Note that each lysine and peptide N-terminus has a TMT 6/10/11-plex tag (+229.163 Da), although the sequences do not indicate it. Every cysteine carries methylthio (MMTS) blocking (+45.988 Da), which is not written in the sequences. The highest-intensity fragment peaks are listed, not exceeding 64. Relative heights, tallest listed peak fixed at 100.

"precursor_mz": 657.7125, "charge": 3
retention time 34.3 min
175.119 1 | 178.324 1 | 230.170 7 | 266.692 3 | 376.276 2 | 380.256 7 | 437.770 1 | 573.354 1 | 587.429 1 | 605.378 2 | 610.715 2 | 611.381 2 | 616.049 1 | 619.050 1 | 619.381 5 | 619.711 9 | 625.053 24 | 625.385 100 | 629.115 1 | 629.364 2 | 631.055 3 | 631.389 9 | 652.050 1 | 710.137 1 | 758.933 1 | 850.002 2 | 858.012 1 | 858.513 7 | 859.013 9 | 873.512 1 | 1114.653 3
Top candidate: KIS[Phospho]TEDINKR, probability 60% / KIST[Phospho]EDINKR, probability 40%
The doubt is over which residue is modified.
Protein: Cyclin-dependent kinase 16 (Cdk16, Q04735)
Protein's organism: Mus musculus
Measured neutral mass: 1970.116 Da
Identified fragments, taking the likeliest candidate: y1 +R 175.119; y2 2+ +K 266.692; y4 2+ +IN 380.256; y5 2+ +D 437.770; b1 +K 587.429; b6-H3PO4 1114.653; parent-H3PO4 3+ 625.053; cleaved tag 230.170

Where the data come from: Sample from Mus musculus. Conditions of this sample: strain: C57BL/6J; material: quadriceps muscle; extract: TiO2 phosphopeptide enrichment (acetyl-lysine flow-through); sex: male; mixed groups: young, aged, aged + Corylin, pooled reference. Proteins were proteolysed with trypsin. The instrument used was Orbitrap Fusion Lumos.